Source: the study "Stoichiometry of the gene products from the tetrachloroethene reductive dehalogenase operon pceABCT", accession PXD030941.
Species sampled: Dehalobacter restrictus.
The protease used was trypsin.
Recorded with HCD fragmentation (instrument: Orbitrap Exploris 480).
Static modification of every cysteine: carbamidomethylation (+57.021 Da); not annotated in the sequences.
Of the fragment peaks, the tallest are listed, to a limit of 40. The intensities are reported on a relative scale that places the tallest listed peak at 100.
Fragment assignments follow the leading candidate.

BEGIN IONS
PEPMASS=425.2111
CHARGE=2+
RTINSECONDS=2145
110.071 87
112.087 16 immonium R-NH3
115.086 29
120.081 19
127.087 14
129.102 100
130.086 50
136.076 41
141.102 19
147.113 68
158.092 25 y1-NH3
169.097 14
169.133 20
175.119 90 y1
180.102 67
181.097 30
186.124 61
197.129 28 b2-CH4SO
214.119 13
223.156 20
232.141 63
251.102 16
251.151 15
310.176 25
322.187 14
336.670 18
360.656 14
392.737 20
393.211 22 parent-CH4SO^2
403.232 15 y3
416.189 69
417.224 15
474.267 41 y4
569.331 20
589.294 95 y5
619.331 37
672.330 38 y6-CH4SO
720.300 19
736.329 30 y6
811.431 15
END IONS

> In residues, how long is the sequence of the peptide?
Number of residues: 7.

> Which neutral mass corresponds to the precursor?
Neutral mass = 2 × (m/z − 1.00728) = 848.408 Da.

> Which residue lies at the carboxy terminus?
That is arginine (R).

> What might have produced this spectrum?
LM[+15.9949]DAVER
Conf.: 99%

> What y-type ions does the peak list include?
y1, y3, y4, y5 and y6.

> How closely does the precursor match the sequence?
Theory gives m/z 425.2104; the error is then +1.7 ppm.

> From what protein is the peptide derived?
Beta sliding clamp (dnaN, A0A857DEU1), residues 260 to 266.

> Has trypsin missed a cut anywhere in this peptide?
None.